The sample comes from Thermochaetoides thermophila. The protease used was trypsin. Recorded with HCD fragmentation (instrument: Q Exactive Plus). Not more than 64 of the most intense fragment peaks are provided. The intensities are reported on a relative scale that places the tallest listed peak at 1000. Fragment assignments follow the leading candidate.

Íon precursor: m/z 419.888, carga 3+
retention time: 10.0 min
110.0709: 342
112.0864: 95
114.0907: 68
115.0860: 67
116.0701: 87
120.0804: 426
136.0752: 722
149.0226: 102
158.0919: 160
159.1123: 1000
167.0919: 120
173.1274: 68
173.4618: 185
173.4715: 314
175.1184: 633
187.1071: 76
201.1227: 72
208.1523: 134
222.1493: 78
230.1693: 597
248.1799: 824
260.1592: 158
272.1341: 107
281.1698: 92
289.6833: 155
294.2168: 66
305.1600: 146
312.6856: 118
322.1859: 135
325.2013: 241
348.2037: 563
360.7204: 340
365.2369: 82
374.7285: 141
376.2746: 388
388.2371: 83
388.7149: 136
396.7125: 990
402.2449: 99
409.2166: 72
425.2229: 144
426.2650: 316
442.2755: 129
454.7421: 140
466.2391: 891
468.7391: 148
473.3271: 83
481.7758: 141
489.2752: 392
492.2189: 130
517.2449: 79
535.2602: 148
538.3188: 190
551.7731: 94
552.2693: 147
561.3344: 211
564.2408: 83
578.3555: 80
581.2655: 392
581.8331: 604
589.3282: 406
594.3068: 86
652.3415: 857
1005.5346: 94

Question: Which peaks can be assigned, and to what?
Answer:
immonium R-NH3: 112.0864
immonium F: 120.0804
immonium Y: 136.0752
y1-NH3: 158.0919
y1: 175.1184
b2++: 222.1493
cleaved tag: 230.1693
y2-NH3: 305.1600
y2: 322.1859
b5++: 396.7125
y3: 409.2166
b6++: 425.2229
b2-NH3: 426.2650
y4: 466.2391
b7++: 468.7391
y5-NH3: 564.2408
a3: 578.3555
y5: 581.2655
b3-NH3: 589.3282

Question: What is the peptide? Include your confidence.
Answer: {"(tmt)-RGYAN(deam)GSFR": 0.99}